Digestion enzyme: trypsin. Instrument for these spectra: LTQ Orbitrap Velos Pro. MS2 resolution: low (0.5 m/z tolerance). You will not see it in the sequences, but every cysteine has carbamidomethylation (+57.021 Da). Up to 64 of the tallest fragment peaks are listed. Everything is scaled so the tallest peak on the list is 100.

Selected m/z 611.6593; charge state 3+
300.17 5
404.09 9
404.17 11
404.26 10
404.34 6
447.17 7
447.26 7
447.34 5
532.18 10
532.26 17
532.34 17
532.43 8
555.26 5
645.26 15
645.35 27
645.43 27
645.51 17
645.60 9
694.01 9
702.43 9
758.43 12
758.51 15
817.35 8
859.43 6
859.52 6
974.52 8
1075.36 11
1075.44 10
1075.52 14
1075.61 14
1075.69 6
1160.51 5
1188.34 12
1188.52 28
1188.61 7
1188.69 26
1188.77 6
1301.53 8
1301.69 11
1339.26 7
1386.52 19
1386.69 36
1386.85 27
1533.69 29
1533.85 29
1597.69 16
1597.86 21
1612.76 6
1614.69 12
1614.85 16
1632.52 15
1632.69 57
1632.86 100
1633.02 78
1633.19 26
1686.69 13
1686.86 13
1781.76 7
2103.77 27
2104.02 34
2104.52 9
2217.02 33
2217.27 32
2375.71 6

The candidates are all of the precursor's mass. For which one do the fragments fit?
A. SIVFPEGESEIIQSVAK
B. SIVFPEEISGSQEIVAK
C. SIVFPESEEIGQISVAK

Final answer: A, SIVFPEGESEIIQSVAK. Matched b and y ions by option: 19 for A, 10 for B and 14 for C.

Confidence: 0.99
Peaks accounted for:
1632.86  y15
1386.69  y13
1533.85  y14
1188.52  b11
1597.86  b15-H2O
532.26  y5
1614.85  y15-H2O
645.26  y6 or y12^2
758.51  y7
1075.61  b10
1686.69  b16
1301.69  b12
404.17  y4
694.01  y13^2
702.43  a7
974.52  y9
817.35  y15^2
447.26  b4
859.43  b8
1160.51  y11